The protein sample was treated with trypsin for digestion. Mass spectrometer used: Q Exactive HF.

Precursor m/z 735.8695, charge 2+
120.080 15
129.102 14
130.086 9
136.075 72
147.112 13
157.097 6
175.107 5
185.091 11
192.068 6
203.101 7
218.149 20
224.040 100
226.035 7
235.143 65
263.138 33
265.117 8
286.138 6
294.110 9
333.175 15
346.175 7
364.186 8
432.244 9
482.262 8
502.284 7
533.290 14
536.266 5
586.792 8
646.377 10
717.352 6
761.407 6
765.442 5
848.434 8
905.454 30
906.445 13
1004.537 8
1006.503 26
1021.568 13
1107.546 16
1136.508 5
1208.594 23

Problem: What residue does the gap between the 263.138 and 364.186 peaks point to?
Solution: Gap: 101.048 | Match: threonine (T) | Residue mass: 101.048

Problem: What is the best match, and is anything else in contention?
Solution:
  VYTTTGSDLTVDAK (99%)

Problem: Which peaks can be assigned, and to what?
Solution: 129.102 [y1-H2O+] | 130.086 [y1-NH3+] | 136.075 [imm. Y] | 147.112 [y1+] | 175.107 [internal TT-CO] | 185.091 [internal TT-H2O] | 203.101 [internal TT] | 218.149 [y2+] | 235.143 [a2+] | 263.138 [b2+] | 265.117 [internal YT] | 286.138 [internal VDA] | 333.175 [y3+] | 346.175 [b3-H2O+] | 364.186 [b3+] | 432.244 [y4+] | 533.290 [y5+] | 646.377 [y6+] | 761.407 [y7+] | 848.434 [y8+] | 905.454 [y9+] | 1006.503 [y10+] | 1107.546 [y11+] | 1208.594 [y12+]

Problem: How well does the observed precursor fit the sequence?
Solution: The theoretical value, m/z 735.8698, yields a relative error of -0.3 ppm.